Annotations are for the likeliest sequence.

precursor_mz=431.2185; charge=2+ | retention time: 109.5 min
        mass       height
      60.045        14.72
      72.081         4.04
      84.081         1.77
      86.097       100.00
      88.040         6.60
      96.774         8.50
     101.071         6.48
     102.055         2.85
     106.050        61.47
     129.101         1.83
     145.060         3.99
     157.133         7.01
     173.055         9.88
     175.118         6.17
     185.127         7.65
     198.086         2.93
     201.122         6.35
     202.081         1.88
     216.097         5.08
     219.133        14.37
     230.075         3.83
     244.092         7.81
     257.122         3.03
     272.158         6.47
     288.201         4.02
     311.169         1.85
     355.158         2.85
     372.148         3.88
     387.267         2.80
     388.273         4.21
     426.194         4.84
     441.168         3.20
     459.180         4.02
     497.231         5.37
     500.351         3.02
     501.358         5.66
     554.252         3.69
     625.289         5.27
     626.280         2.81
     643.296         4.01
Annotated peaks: 106.050 = y1 | 219.133 = y2 | 173.055 = b2 | 244.092 = b3 | 372.148 = b4 | 459.180 = b5 | 643.296 = b7 | 201.122 = y2-H2O | 272.158 = y3-H2O | 441.168 = b5-H2O | 554.252 = b6-H2O | 625.289 = b7-H2O | 626.280 = b7-NH3 | 88.040 = a1 | 145.060 = a2 | 216.097 = a3 | 157.133 = internal IA-CO | 185.127 = internal IA | 257.122 = internal GAQ | 60.045 = S immonium | 86.097 = L/I immonium | 101.071 = Q immonium
Possible sequences:
1) DGAQSIALS [very high, 99%]
Calculated monoisotopic mass: 860.4240 Da
Precursor mass error: -1.8 ppm
Cleavages seen: 6 of 8
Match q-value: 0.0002
Residues whose order the peaks leave open: D1-G2, I6-A7

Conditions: The sample: organism: Synechococcus; treatment: cyanophage infection. Digestion of the proteins employed trypsin. Note that the data were acquired on Q Exactive with HCD fragmentation.